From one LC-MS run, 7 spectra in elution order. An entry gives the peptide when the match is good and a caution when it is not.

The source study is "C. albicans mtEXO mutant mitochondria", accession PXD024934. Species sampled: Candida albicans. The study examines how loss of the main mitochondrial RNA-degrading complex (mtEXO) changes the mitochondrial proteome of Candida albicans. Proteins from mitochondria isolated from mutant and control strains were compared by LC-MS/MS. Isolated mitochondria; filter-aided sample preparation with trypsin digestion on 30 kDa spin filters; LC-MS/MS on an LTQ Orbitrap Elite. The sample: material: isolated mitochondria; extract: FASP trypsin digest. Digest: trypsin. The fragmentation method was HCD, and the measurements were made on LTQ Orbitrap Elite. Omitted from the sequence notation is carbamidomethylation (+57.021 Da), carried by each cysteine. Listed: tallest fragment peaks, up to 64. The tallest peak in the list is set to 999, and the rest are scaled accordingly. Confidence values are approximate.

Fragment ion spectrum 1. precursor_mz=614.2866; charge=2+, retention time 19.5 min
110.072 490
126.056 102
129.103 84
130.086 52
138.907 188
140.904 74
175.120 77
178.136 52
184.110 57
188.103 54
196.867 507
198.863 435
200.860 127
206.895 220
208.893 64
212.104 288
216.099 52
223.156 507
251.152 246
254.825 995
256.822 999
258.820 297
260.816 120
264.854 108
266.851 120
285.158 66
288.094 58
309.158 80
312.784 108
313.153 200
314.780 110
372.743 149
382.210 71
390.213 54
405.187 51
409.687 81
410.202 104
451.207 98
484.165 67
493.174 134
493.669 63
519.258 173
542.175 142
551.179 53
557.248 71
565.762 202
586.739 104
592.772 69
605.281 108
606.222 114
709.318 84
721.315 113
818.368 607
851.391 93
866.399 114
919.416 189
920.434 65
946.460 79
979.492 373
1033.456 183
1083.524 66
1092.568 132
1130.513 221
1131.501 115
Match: PPNTPSDEQSR
Reliability: confident, 99%
Formula: C49H78N16O21 | Cleavages seen: 8 of 10 | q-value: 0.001 | Source protein: Acetyl-CoA hydrolase (ACH1, P83773) | Protein positions: 236-246 | Neutral mass: 1226.559 Da
Matched peaks:
110.072 490 unassigned
126.056 102 unassigned
129.103 84 unassigned
130.086 52 unassigned
138.907 188 unassigned
140.904 74 unassigned
175.120 77 y1
178.136 52 unassigned
184.110 57 unassigned
188.103 54 unassigned
196.867 507 unassigned
198.863 435 unassigned
200.860 127 unassigned
206.895 220 unassigned
208.893 64 unassigned
212.104 288 unassigned
216.099 52 unassigned
223.156 507 unassigned
251.152 246 unassigned
254.825 995 unassigned
256.822 999 unassigned
258.820 297 unassigned
260.816 120 unassigned
264.854 108 unassigned
266.851 120 unassigned
285.158 66 unassigned
288.094 58 unassigned
309.158 80 b3
312.784 108 unassigned
313.153 200 int PNT
314.780 110 unassigned
372.743 149 unassigned
382.210 71 a4
390.213 54 y3
405.187 51 unassigned
409.687 81 y7^2
410.202 104 b4
451.207 98 y8-H2O^2
484.165 67 unassigned
493.174 134 unassigned
493.669 63 unassigned
519.258 173 y4
542.175 142 unassigned
551.179 53 unassigned
557.248 71 y10-NH3^2
565.762 202 y10^2
586.739 104 unassigned
592.772 69 unassigned
605.281 108 prec-H2O^2
606.222 114 unassigned
709.318 84 b7
721.315 113 y6
818.368 607 y7
851.391 93 unassigned
866.399 114 unassigned
919.416 189 y8
920.434 65 unassigned
946.460 79 unassigned
979.492 373 unassigned
1033.456 183 y9
1083.524 66 unassigned
1092.568 132 unassigned
1130.513 221 y10
1131.501 115 unassigned

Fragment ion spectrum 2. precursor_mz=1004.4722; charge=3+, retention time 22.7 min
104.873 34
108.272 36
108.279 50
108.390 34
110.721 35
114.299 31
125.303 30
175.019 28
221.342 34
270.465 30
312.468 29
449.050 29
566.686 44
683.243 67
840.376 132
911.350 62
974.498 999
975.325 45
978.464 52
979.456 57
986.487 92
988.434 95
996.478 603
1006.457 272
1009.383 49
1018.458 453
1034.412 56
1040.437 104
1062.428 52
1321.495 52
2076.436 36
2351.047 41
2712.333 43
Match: none found
Neutral mass: 3010.395 Da

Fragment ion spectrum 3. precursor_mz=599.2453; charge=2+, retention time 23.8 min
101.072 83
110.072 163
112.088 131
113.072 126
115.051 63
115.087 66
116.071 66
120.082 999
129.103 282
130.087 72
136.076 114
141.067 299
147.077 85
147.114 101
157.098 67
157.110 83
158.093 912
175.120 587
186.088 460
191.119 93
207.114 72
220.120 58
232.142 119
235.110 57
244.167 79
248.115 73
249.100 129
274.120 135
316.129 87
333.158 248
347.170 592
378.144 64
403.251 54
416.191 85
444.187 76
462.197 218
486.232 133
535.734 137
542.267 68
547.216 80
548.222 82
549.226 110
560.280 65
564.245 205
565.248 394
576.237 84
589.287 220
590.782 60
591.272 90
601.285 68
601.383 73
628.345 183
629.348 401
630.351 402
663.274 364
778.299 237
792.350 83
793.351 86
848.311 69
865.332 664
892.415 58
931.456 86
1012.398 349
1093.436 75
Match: NAFSDSNN[Deamidated]GDR
Reliability: confident, 99%
Formula: C46H68N16O22 | Cleavages seen: 8 of 10 | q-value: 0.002 | Source protein: TauD/TfdA-like domain-containing protein (CAALFM_C704310CA, A0A1D8PRK5) | Protein positions: 372-382 | Neutral mass: 1196.476 Da
Matched peaks:
101.072 83 unassigned
110.072 163 unassigned
112.088 131 Imm-R-NH3
113.072 126 unassigned
115.051 63 unassigned
115.087 66 unassigned
116.071 66 unassigned
120.082 999 Imm-F
129.103 282 unassigned
130.087 72 unassigned
136.076 114 unassigned
141.067 299 unassigned
147.077 85 unassigned
147.114 101 unassigned
157.098 67 unassigned
157.110 83 y1-H2O
158.093 912 a2
175.120 587 y1
186.088 460 b2
191.119 93 unassigned
207.114 72 int FS-CO
220.120 58 unassigned
232.142 119 unassigned
235.110 57 int FS
244.167 79 unassigned
248.115 73 unassigned
249.100 129 unassigned
274.120 135 unassigned
316.129 87 b3-NH3
333.158 248 b3
347.170 592 y3
378.144 64 unassigned
403.251 54 unassigned
416.191 85 unassigned
444.187 76 y4-H2O
462.197 218 y4
486.232 133 unassigned
535.734 137 unassigned
542.267 68 unassigned
547.216 80 unassigned
548.222 82 unassigned
549.226 110 unassigned
560.280 65 unassigned
564.245 205 unassigned
565.248 394 unassigned
576.237 84 y5
589.287 220 unassigned
590.782 60 unassigned
591.272 90 unassigned
601.285 68 unassigned
601.383 73 unassigned
628.345 183 unassigned
629.348 401 unassigned
630.351 402 unassigned
663.274 364 y6
778.299 237 y7
792.350 83 unassigned
793.351 86 unassigned
848.311 69 y8-NH3
865.332 664 y8
892.415 58 unassigned
931.456 86 unassigned
1012.398 349 y9
1093.436 75 unassigned

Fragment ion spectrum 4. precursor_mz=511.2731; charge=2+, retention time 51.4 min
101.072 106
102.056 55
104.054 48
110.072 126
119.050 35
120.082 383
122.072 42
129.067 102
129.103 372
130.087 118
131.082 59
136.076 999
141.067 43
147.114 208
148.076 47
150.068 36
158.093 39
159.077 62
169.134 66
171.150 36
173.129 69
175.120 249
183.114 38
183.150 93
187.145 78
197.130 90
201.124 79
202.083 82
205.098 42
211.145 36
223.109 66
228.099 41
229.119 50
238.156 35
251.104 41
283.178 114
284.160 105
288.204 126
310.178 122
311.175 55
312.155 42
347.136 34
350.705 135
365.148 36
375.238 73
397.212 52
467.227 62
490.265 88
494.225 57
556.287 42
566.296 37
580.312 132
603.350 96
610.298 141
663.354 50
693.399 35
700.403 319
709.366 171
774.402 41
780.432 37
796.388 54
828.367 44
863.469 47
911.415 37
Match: FGFLTGNHK via the M+1 peak
Reliability: possible, 50%
Lower-ranked matches: ASSLSNLAMK - unlikely, 10%; other - possible, 40%
Neutral mass: 1020.532 Da (M+1 peak)
Matched peaks under the best match:
101.072 106 unassigned
102.056 55 unassigned
104.054 48 unassigned
110.072 126 Imm-H
119.050 35 unassigned
120.082 383 Imm-F
122.072 42 unassigned
129.067 102 unassigned
129.103 372 y1-H2O
130.087 118 y1-NH3
131.082 59 unassigned
136.076 999 unassigned
141.067 43 unassigned
147.114 208 y1
148.076 47 unassigned
150.068 36 unassigned
158.093 39 unassigned
159.077 62 unassigned
169.134 66 unassigned
171.150 36 unassigned
173.129 69 unassigned
175.120 249 unassigned
183.114 38 unassigned
183.150 93 unassigned
187.145 78 unassigned
197.130 90 unassigned
201.124 79 unassigned
202.083 82 unassigned
205.098 42 b2
211.145 36 unassigned
223.109 66 unassigned
228.099 41 unassigned
229.119 50 unassigned
238.156 35 unassigned
251.104 41 unassigned
283.178 114 unassigned
284.160 105 unassigned
288.204 126 unassigned
310.178 122 unassigned
311.175 55 unassigned
312.155 42 unassigned
347.136 34 unassigned
350.705 135 unassigned
365.148 36 unassigned
375.238 73 unassigned
397.212 52 unassigned
467.227 62 unassigned
490.265 88 unassigned
494.225 57 unassigned
556.287 42 y5
566.296 37 b5
580.312 132 unassigned
603.350 96 unassigned
610.298 141 unassigned
663.354 50 unassigned
693.399 35 unassigned
700.403 319 unassigned
709.366 171 unassigned
774.402 41 unassigned
780.432 37 unassigned
796.388 54 unassigned
828.367 44 unassigned
863.469 47 unassigned
911.415 37 unassigned

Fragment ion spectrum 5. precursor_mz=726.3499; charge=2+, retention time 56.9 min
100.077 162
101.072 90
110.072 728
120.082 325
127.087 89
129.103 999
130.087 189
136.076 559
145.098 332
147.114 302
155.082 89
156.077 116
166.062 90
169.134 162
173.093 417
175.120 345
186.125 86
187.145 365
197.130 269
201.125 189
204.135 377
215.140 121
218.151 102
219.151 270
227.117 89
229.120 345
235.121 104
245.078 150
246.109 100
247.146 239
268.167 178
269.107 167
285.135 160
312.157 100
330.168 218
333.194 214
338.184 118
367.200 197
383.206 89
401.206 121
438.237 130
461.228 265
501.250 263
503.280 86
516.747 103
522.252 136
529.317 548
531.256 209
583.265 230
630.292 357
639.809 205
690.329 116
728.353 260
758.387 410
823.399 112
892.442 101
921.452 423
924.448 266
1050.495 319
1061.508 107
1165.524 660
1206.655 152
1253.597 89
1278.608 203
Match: ATIDEYKEYYR via the M+1 peak
Reliability: confident, 99%
Formula: C66H95N15O22 | Cleavages seen: 10 of 10 | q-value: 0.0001 | Source protein: Glucose-signaling factor 2 (CAALFM_C100210CA, A0A1D8PC56) | Protein positions: 243-253 | Neutral mass: 1450.685 Da (M+1 peak)
Matched peaks:
100.077 162 unassigned
101.072 90 unassigned
110.072 728 unassigned
120.082 325 unassigned
127.087 89 unassigned
129.103 999 unassigned
130.087 189 unassigned
136.076 559 Imm-Y
145.098 332 a2
147.114 302 unassigned
155.082 89 b2-H2O
156.077 116 unassigned
166.062 90 unassigned
169.134 162 unassigned
173.093 417 b2
175.120 345 y1
186.125 86 unassigned
187.145 365 unassigned
197.130 269 unassigned
201.125 189 unassigned
204.135 377 unassigned
215.140 121 unassigned
218.151 102 unassigned
219.151 270 unassigned
227.117 89 unassigned
229.120 345 unassigned
235.121 104 unassigned
245.078 150 unassigned
246.109 100 unassigned
247.146 239 unassigned
268.167 178 b3-H2O
269.107 167 unassigned
285.135 160 unassigned
312.157 100 int TID-H2O
330.168 218 int TID
333.194 214 unassigned
338.184 118 y2
367.200 197 unassigned
383.206 89 unassigned
401.206 121 b4
438.237 130 unassigned
461.228 265 y6^2
501.250 263 y3
503.280 86 unassigned
516.747 103 y7-H2O^2
522.252 136 unassigned
529.317 548 unassigned
531.256 209 unassigned
583.265 230 y8^2
630.292 357 y4
639.809 205 y9^2
690.329 116 y10^2
728.353 260 unassigned
758.387 410 y5
823.399 112 unassigned
892.442 101 unassigned
921.452 423 y6
924.448 266 unassigned
1050.495 319 y7
1061.508 107 unassigned
1165.524 660 y8
1206.655 152 unassigned
1253.597 89 unassigned
1278.608 203 y9

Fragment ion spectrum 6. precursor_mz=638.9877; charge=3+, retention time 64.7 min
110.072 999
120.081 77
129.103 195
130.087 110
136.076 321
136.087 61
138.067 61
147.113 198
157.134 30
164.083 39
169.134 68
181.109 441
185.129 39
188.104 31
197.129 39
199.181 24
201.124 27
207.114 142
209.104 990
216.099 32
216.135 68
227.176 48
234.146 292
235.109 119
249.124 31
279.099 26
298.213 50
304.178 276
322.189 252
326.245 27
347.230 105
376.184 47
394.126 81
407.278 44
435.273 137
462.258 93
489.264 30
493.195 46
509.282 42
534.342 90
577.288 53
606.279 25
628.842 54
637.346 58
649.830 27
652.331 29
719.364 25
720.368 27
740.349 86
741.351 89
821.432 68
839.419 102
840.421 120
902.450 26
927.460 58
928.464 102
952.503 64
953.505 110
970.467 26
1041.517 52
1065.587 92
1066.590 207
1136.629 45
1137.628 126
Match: unassigned
Neutral mass: 1913.941 Da

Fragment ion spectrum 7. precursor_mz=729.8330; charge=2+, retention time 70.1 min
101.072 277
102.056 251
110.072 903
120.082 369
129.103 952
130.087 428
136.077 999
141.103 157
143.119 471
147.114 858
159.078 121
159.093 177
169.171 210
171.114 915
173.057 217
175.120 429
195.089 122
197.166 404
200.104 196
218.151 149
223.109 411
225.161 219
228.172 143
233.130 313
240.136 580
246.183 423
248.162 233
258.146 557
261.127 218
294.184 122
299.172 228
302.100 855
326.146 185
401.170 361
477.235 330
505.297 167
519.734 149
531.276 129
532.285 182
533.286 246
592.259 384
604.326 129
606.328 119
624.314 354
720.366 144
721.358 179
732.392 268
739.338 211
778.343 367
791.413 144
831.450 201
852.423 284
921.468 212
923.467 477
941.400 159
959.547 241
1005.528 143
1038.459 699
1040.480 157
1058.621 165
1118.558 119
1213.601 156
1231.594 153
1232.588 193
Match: VASYPYWN[Deamidated]NDTK
Reliability: probable, 95%
Formula: C67H91N15O22 | Cleavages seen: 9 of 11 | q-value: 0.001 | Source protein: Aspartate aminotransferase (AAT21, Q59N40) | Protein positions: 148-159 | Neutral mass: 1457.651 Da
Matched peaks:
101.072 277 unassigned
102.056 251 unassigned
110.072 903 unassigned
120.082 369 unassigned
129.103 952 y1-H2O
130.087 428 y1-NH3
136.077 999 Imm-Y
141.103 157 unassigned
143.119 471 a2
147.114 858 y1
159.078 121 unassigned
159.093 177 Imm-W
169.171 210 unassigned
171.114 915 b2
173.057 217 unassigned
175.120 429 unassigned
195.089 122 unassigned
197.166 404 unassigned
200.104 196 unassigned
218.151 149 unassigned
223.109 411 unassigned
225.161 219 unassigned
228.172 143 unassigned
233.130 313 unassigned
240.136 580 b3-H2O
246.183 423 unassigned
248.162 233 y2
258.146 557 b3
261.127 218 unassigned
294.184 122 unassigned
299.172 228 unassigned
302.100 855 unassigned
326.146 185 unassigned
401.170 361 unassigned
477.235 330 y4
505.297 167 unassigned
519.734 149 y8^2
531.276 129 unassigned
532.285 182 unassigned
533.286 246 unassigned
592.259 384 y5
604.326 129 unassigned
606.328 119 unassigned
624.314 354 unassigned
720.366 144 unassigned
721.358 179 unassigned
732.392 268 unassigned
739.338 211 unassigned
778.343 367 y6
791.413 144 unassigned
831.450 201 unassigned
852.423 284 unassigned
921.468 212 unassigned
923.467 477 unassigned
941.400 159 y7
959.547 241 unassigned
1005.528 143 unassigned
1038.459 699 y8
1040.480 157 unassigned
1058.621 165 unassigned
1118.558 119 unassigned
1213.601 156 unassigned
1231.594 153 unassigned
1232.588 193 unassigned